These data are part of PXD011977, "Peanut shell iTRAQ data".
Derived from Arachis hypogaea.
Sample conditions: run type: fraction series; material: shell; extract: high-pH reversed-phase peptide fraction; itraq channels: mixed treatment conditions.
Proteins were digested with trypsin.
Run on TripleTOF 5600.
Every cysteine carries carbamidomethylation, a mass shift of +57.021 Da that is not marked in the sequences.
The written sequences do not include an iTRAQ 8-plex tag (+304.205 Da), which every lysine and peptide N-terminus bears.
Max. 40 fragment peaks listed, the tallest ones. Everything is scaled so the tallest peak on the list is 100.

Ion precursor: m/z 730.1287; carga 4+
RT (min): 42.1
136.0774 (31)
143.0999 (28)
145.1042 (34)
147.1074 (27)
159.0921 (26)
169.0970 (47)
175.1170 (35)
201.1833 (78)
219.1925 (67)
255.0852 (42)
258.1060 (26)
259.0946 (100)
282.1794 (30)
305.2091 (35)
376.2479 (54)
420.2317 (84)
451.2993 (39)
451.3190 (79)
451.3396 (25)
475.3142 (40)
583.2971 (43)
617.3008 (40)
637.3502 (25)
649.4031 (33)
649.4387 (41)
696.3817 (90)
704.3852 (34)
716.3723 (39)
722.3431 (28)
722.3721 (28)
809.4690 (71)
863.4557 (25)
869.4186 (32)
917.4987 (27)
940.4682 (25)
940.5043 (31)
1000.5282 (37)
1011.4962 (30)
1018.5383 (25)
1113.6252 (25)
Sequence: SEGSGFAALQEVVVETGEENEK [low]
Measured neutral mass: 2916.486 Da
What each peak is: 451.3190 -> y1, 722.3721 -> b5, 869.4186 -> b6, 940.4682 -> b7, 1011.4962 -> b8